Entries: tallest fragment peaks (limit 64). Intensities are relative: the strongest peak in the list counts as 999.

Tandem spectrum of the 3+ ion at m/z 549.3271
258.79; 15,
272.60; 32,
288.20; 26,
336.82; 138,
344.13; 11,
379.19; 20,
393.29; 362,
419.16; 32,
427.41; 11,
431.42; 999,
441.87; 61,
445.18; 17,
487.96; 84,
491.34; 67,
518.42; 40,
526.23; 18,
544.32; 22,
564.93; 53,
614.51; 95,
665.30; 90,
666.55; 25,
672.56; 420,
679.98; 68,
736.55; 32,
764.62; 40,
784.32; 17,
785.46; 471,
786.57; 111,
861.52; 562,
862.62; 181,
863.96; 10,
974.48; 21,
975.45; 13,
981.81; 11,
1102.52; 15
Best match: [TMT6plex]-QSVQIPVFVMIR - high
Mods: a TMT 6/10/11-plex tag on the N-terminus | Formula: C73[13C]4H129N18[15N]O18S | Theoretical neutral mass: 1644.9588 Da | Share of listed intensity explained: 95% | Backbone bonds with an ion: 9 of 11 | Species: Homo sapiens | Precursor neutral mass: 1644.959 Da | Residues the ladder does not order: Q1-V3
Explained peaks:
- y7++, 431.42
- y7, 861.52
- b5, 785.46
- b4, 672.56
- b5++, 393.29
- y7 13C, 862.62
- b4++, 336.82
- b5 13C, 786.57
- b9++, 614.51
- y5, 665.30
- y8++, 487.96
- b10++, 679.98
- b7++, 491.34
- b6++, 441.87
- b8++, 564.93
- y4, 518.42
- y6, 764.62
- b11++, 736.55
- y3, 419.16
- y2, 288.20
- b3, 544.32
- y8, 974.48
- y8 13C, 975.45

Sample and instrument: The sample under study is from Homo sapiens. Peptides were generated by digestion with trypsin. Peptides were fragmented with CID and the spectra were recorded on Orbitrap Fusion. Fragment masses are of low resolution, good to about 0.5 m/z.